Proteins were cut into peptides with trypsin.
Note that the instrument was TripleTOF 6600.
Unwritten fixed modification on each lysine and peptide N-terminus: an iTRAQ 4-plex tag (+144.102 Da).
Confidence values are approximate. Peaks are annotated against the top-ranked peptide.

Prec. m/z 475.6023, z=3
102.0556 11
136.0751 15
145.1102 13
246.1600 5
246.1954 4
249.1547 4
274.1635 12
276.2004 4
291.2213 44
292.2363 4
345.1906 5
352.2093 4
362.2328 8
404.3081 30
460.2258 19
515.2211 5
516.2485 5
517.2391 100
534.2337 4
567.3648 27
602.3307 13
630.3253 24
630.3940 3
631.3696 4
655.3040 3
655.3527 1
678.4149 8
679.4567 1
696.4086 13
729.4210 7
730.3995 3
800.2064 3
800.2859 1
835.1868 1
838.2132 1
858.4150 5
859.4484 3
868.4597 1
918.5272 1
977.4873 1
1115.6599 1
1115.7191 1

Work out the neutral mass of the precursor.
It is 1423.785 Da, since (m/z − 1.00728) × 3 gives that value.

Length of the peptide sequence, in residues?
Peptide length = 10 residues.

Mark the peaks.
102.06 imm E, 136.08 imm Y, 145.11 tag ion, 246.16 a1, 291.22 y1, 345.19 b2, 404.31 y2, 460.23 b3, 517.24 b4, 567.36 y3, 602.33 a5, 630.33 b5, 696.41 y4

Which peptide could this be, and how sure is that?
EADGIVEYLK, 0.99

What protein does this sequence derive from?
Protein disulfide-isomerase (COLO4_24706, A0A1R3I7N6), residues 128 to 137.

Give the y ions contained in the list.
y1, y2, y3 and y4.